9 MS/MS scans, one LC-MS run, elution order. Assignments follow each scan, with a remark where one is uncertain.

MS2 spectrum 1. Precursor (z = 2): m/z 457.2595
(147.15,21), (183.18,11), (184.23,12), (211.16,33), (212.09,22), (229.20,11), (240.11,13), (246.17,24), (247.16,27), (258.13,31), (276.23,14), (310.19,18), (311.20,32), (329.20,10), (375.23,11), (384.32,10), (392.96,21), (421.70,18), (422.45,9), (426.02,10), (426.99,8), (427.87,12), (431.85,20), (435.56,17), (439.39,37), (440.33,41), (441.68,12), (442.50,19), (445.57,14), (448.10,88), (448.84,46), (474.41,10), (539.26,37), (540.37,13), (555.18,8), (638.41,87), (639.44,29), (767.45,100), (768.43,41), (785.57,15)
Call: [Carbamidomethyl]-RPEVVEK
Probability: 0.55
Not ruled out: RPE[Carbamidomethyl]VVEK (0.05)
Labelled peaks for the first candidate: 147.15 y1, 276.23 y2, 311.20 b2, 375.23 y3, 440.33 b3, 448.10 precursor-18^2, 474.41 y4, 539.26 b4, 540.37 b4 iso1, 638.41 b5, 639.44 b5 iso1, 767.45 b6, 768.43 b6 iso1

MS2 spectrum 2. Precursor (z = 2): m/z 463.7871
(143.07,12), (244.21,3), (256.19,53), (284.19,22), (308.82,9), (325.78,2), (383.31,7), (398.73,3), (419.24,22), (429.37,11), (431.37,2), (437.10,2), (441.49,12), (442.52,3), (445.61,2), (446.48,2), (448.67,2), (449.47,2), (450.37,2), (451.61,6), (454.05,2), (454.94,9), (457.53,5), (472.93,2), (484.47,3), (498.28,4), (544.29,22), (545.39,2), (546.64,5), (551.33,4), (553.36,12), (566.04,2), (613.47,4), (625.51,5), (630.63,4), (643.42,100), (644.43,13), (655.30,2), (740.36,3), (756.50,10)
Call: [Carbamidomethyl]-ILVDGKPK
Probability: 0.80
Not ruled out: n/a
Labelled peaks: 143.07 a1, 244.21 y2, 256.19 a2, 284.19 b2, 383.31 b3, 429.37 y4, 454.94 precursor-18^2, 498.28 b4, 544.29 y5, 545.39 y5 iso1, 625.51 y6-18, 643.42 y6, 644.43 y6 iso1, 756.50 y7

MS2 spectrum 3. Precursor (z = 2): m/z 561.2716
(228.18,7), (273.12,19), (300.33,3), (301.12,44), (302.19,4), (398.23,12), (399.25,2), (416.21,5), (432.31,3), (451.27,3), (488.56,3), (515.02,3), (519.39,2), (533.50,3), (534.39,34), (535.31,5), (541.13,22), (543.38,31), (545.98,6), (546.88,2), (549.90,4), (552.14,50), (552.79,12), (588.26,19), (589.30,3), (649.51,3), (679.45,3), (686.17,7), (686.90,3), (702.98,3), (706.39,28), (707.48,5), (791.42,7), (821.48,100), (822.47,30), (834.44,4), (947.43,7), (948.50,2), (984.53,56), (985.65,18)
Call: HYN[Deamidated]GDFVIR
Probability: 0.99
Not ruled out: n/a
Theoretical neutral mass: 1120.5302 Da | Error: -1.3 ppm | From protein: Glutamate--tRNA ligase (gltX, A6QEI0) | Order taken from the database: F6-V7
Labelled peaks: 273.12 a2, 301.12 b2, 398.23 b3-18, 416.21 b3, 534.39 y4, 535.31 y4 iso1, 552.14 precursor-18^2, 588.26 b5, 589.30 b5 iso1, 649.51 y5, 706.39 y6, 707.48 y6 iso1, 821.48 y7, 822.47 y7 iso1, 834.44 b7, 947.43 b8, 948.50 b8 iso1, 984.53 y8, 985.65 y8 iso1

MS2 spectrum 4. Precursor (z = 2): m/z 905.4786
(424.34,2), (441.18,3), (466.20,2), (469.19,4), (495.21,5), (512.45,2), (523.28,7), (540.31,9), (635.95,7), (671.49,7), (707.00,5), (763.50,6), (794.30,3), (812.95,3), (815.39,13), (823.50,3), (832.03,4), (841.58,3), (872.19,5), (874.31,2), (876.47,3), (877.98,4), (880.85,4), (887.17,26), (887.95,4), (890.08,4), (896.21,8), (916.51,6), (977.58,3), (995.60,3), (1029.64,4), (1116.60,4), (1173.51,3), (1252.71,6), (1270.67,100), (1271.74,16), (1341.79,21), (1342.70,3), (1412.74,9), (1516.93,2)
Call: GQVLAAPGSITPH[Carbamidomethyl]TEFK
Probability: 0.55
Not ruled out: GQVLAAPGSITPHTE[Carbamidomethyl]FK (0.15)
Labelled peaks for the first candidate: 469.19 b5, 512.45 a6, 523.28 b6-17, 540.31 b6, 635.95 y11^2, 671.49 y12^2, 707.00 y13^2, 812.95 y15^2, 815.39 y6, 876.47 b10-18, 916.51 y7, 977.58 b11-18, 995.60 b11, 1029.64 y8, 1116.60 y9, 1173.51 y10, 1252.71 y11-18, 1270.67 y11, 1271.74 y11 iso1, 1341.79 y12, 1342.70 y12 iso1, 1412.74 y13, 1516.93 b15

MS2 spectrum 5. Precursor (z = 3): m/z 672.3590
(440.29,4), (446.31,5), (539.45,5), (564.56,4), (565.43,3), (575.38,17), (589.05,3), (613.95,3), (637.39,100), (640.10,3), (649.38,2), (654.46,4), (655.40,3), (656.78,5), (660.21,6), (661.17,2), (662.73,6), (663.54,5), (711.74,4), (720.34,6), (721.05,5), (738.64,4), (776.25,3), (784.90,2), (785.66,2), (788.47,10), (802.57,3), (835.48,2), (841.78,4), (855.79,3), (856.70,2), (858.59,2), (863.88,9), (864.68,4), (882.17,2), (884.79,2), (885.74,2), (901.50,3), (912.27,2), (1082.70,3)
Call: KVLVVTEN[Deamidated]EDVNVELSAR
Probability: 0.75
Not ruled out: KVLVVTENEDVN[Deamidated]VELSAR (0.15)
From protein: Large ribosomal subunit protein uL4 (rplD, A6QJ91)
Labelled peaks for the first candidate: 440.29 b4, 446.31 y4, 539.45 b5, 575.38 y5, 721.05 b13^2, 788.47 y7

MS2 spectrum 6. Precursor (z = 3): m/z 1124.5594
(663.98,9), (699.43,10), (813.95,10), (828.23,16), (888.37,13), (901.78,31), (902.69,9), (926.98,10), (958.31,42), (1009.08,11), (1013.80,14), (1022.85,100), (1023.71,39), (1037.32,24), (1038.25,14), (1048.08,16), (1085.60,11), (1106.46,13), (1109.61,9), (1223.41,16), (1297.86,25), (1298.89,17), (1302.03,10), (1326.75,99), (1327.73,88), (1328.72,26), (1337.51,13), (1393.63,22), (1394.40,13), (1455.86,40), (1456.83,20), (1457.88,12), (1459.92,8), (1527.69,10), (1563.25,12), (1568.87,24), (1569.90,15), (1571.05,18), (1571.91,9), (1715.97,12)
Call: TQQNINILKEDGYHFIEPGSGFLAC[Carbamidomethyl]GYVAK at M+2
Probability: 0.40
Not ruled out: TQQNIN[Deamidated]ILKEDGYHFIEPGSGFLAC[Carbamidomethyl]GYVAK at M+1 (0.35); TQQN[Deamidated]INILKEDGYHFIEPGSGFLAC[Carbamidomethyl]GYVAK at M+1 (0.10)
From protein: Coenzyme A biosynthesis bifunctional protein CoaBC (coaBC, A0A0H3KCD1)
Labelled peaks for the first candidate: 663.98 y13^2, 699.43 b6, 828.23 b14^2, 901.78 b15^2, 926.98 y17^2, 958.31 b16^2, 1013.80 b17-18^2, 1022.85 b17^2, 1037.32 y19^2, 1085.60 y10, 1223.41 y22^2, 1297.86 b11, 1298.89 b11 iso1, 1302.03 b23^2, 1326.75 y13, 1327.73 y13 iso1, 1337.51 b24^2, 1393.63 y25^2, 1455.86 y14, 1456.83 y14 iso1, 1527.69 b27^2, 1568.87 y15, 1569.90 y15 iso1, 1571.05 y28^2, 1715.97 y16

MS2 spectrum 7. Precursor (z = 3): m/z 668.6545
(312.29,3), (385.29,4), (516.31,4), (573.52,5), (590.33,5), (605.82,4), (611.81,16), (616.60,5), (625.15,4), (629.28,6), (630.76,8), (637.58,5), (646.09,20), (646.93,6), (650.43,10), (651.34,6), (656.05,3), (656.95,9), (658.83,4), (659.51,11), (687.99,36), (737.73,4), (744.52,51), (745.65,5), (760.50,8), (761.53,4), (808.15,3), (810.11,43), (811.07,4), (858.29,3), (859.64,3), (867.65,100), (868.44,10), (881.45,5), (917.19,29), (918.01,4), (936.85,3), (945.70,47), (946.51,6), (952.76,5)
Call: LGVDMINDQWAGLYDHR at M+1
Probability: 0.99
Not ruled out: n/a
Theoretical neutral mass: 2001.9367 Da | From protein: Dihydropteroate synthase (folP, P64141) | Order taken from the database: N7-A11, G12-L13, Y14-D15, H16-R17
Labelled peaks: 312.29 y2, 385.29 b4, 516.31 b5, 590.33 y4, 611.81 y15^3, 629.28 b6, 687.99 y11^2, 744.52 y12^2, 760.50 y6, 761.53 y6 iso1, 810.11 y13^2, 867.65 y14^2, 917.19 y15^2, 945.70 y16^2

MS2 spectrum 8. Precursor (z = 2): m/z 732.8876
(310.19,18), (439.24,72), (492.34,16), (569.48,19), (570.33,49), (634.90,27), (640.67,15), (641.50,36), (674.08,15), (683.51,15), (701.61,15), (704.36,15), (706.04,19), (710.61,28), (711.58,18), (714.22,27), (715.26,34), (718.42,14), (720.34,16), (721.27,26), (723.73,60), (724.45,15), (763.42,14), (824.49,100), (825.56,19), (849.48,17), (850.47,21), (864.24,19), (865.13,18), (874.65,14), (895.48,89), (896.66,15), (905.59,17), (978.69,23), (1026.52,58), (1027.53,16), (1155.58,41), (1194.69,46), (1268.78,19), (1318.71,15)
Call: [Delta:H(2)C(2)]-VAIEMASPLGWHK
Probability: 0.85
Not ruled out: n/a
Theoretical neutral mass: 1463.7595 Da | Error: +0.8 ppm | From protein: Transketolase (tkt, P66962) | Order taken from the database: V1-A2, S7-H12
Labelled peaks: 310.19 b3, 439.24 b4, 569.48 y10-18^2, 570.33 b5, 634.90 y11^2, 641.50 b6, 720.34 y6-17, 723.73 precursor-18^2, 824.49 y7, 825.56 y7 iso1, 895.48 y8, 896.66 y8 iso1, 1026.52 y9, 1027.53 y9 iso1, 1155.58 y10, 1268.78 y11, 1318.71 b12

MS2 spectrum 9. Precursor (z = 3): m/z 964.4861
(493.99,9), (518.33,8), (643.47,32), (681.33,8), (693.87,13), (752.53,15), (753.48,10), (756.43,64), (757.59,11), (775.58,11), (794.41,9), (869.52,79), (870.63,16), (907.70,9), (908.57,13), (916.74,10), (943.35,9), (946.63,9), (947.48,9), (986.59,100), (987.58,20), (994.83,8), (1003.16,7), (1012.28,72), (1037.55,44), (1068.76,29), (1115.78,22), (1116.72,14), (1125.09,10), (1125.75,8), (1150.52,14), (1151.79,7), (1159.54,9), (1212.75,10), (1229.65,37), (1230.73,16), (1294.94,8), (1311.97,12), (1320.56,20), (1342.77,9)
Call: [Delta:H(2)C(2)]-IIFNEIIPDSFAYINEPTQENLER
Probability: 0.35
Not ruled out: n/a
Labelled peaks: 493.99 y8^2, 643.47 b5, 693.87 b12^2, 756.43 b6, 757.59 b6 iso1, 775.58 b13^2, 869.52 b7, 870.63 b7 iso1, 986.59 y8, 987.58 y8 iso1, 1003.16 y17-18^2, 1012.28 y17^2, 1068.76 y18^2, 1115.78 y9, 1125.09 y19^2, 1151.79 b10-17, 1229.65 y10, 1230.73 y10 iso1, 1294.94 b22^2, 1320.56 y22^2, 1342.77 y11

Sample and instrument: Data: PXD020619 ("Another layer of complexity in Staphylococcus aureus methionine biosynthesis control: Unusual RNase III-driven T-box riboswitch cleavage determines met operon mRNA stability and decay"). Taxonomy: Staphylococcus aureus subsp. aureus str. Newman. The sample: strain: Newman; material: cells; medium: chemically defined medium without methionine; treatment: methionine addition after methionine deprivation; dose: 10 mM methionine; time: 240 min after methionine addition; method: Orbitrap Elite, label-free. Protease used: trypsin. Fragmentation used: CID. Fragments were measured at unit resolution, so match them within 0.5 m/z.